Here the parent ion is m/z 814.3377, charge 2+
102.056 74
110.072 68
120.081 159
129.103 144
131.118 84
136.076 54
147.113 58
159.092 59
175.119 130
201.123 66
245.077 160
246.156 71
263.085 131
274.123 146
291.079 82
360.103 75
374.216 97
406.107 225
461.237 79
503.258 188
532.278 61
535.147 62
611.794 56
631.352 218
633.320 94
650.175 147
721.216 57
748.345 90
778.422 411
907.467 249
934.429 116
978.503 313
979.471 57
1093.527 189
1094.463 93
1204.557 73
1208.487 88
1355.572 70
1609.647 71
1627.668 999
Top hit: C(pyrocam)FDEDAEFKEQAR - 0.75
Measured neutral mass: 1626.661 Da
Marked peaks:
102.056 74 Imm-E
110.072 68 unknown
120.081 159 Imm-F
129.103 144 unknown
131.118 84 unknown
136.076 54 unknown
147.113 58 unknown
159.092 59 unknown
175.119 130 y1
201.123 66 unknown
245.077 160 internal DE
246.156 71 y2
263.085 131 a2
274.123 146 unknown
291.079 82 b2
360.103 75 internal DED
374.216 97 y3
406.107 225 b3
461.237 79 unknown
503.258 188 y4
532.278 61 unknown
535.147 62 b4
611.794 56 y10++
631.352 218 y5
633.320 94 unknown
650.175 147 b5
721.216 57 b6
748.345 90 unknown
778.422 411 y6
907.467 249 y7
934.429 116 unknown
978.503 313 y8
979.471 57 unknown
1093.527 189 y9
1094.463 93 unknown
1204.557 73 y10-H2O
1208.487 88 unknown
1355.572 70 unknown
1609.647 71 unknown
1627.668 999 precursor

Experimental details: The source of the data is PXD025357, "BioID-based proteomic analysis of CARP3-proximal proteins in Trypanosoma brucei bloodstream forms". The sample material stems from Trypanosoma brucei. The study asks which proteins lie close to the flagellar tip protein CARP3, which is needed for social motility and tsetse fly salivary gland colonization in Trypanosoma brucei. Digest: trypsin. Tandem mass spectra were obtained on Q Exactive. Fragments with a clear isotope pattern were recalculated as singly charged ions.